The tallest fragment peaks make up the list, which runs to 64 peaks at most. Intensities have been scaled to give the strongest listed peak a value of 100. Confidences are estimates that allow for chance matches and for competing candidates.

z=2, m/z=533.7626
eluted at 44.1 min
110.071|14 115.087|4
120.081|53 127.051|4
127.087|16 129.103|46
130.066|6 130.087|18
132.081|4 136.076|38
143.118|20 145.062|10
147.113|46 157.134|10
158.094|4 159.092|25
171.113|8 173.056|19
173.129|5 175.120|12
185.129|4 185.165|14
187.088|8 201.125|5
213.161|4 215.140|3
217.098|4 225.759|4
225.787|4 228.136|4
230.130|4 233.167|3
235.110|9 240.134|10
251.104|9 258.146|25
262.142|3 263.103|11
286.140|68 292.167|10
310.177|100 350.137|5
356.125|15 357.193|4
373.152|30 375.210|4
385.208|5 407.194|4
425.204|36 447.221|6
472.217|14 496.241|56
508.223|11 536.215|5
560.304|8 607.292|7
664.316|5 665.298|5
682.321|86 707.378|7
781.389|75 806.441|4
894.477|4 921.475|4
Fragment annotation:
129.103: y1-H2O+
130.087: y1-NH3+
136.076: immonium Y
143.118: internal-GI-CO
145.062: a2+
147.113: y1+
159.092: immonium W
171.113: internal-GI
173.056: b2+
185.165: internal-IV-CO
213.161: internal-IV
258.146: a3+
286.140: b3+
292.167: y2-H2O+
310.177: y2+
350.137: internal-ADY
357.193: internal-VWA
373.152: internal-WAD
385.208: b4+
407.194: y3-H2O+
425.204: y3+
472.217: internal-VWAD
496.241: y4+
536.215: internal-WADY
664.316: y5-H2O+
665.298: y5-NH3+
682.321: y5+
781.389: y6+
894.477: y7+
First choice: DGIVWADYK 0.99
PTMs: none; Theoretical neutral mass: 1065.5131 Da; Error: -2.3 ppm; Cleavages seen: 7 of 8; Order not shown by the fragments: D1-G2

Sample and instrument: Proteolysis was carried out with trypsin. Fragmentation used: HCD.